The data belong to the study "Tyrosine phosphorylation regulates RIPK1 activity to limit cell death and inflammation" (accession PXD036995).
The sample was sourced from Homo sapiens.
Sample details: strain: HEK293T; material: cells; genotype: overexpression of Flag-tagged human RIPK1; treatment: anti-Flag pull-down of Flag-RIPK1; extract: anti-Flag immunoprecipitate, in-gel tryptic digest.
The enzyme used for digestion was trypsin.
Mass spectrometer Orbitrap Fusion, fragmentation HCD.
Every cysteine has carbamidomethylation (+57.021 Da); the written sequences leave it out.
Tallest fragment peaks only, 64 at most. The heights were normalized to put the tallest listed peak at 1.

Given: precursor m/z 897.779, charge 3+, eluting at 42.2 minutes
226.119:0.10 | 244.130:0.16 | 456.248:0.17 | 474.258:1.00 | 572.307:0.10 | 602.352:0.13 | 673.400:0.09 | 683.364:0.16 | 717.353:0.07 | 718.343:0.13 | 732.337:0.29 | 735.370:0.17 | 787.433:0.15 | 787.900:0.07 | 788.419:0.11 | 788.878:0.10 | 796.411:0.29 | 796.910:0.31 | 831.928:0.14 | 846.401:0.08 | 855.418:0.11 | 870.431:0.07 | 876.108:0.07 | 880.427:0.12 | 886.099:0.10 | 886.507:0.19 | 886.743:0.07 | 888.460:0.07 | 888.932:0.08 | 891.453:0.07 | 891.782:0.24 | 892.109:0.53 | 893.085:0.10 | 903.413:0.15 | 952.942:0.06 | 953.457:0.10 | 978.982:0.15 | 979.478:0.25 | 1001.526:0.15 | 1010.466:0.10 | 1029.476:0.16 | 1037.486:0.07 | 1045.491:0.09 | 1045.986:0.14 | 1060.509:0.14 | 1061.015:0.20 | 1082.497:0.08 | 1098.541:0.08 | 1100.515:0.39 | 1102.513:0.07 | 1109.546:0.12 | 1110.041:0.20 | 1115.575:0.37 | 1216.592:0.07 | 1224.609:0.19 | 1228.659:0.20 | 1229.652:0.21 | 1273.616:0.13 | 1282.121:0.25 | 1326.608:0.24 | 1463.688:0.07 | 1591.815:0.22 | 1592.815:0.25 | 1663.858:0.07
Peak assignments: 474.258 is y4; 892.109 is p-NH3 3+; 1100.515 is b10; 1115.575 is y10; 796.910 is y14 2+ isotope; 796.411 is y14 2+; 732.337 is b13 2+; 1592.815 is y14 isotope; 1282.121 is y23 2+; 979.478 is y17 2+ isotope; 1326.608 is b12; 891.782 is p-H2O 3+; 1591.815 is y14; 1229.652 is y11 isotope; 1061.015 is y18 2+ isotope; 1228.659 is y11; 1110.041 is b20 2+ isotope; 886.507 is y8; 1224.609 is y22 2+; 735.370 is b7; 456.248 is y4-H2O; 244.130 is b2; 1029.476 is b9; 683.364 is y12 2+; 978.982 is y17 2+; 903.413 is b16 2+; 1001.526 is y9; 787.433 is y7; 1045.986 is b19 2+ isotope; 831.928 is y15 2+; 1060.509 is y18 2+; 718.343 is b7-NH3; 602.352 is y5; 1273.616 is y23-NH3 2+; 880.427 is b8-H2O; 1109.546 is b20 2+; 788.878 is b14 2+; 226.119 is b2-H2O; 572.307 is b6; 1045.491 is b19 2+; 1098.541 is y10-NH3; 1082.497 is b10-H2O; 888.932 is y16-NH3 2+; 717.353 is b7-H2O; 787.900 is y14-NH3 2+; 952.942 is b17 2+
Interpretation: KN[Deamidated]GGTLYYMAPEHLNDVNAKPTEK
Estimated probability: 98%
Not ruled out: n/a
Formula: C118H183N31O39S
Theoretical neutral mass: 2690.3010 Da
Bond coverage: 14 of 23
Protein: Receptor-interacting serine/threonine-protein kinase 1 (RIPK1, Q13546)
Residues: 185-208
Protein's organism: Homo sapiens
Order taken from the database: G3-L6, Y8-M9, P11-E12, N18-A19, P21-K24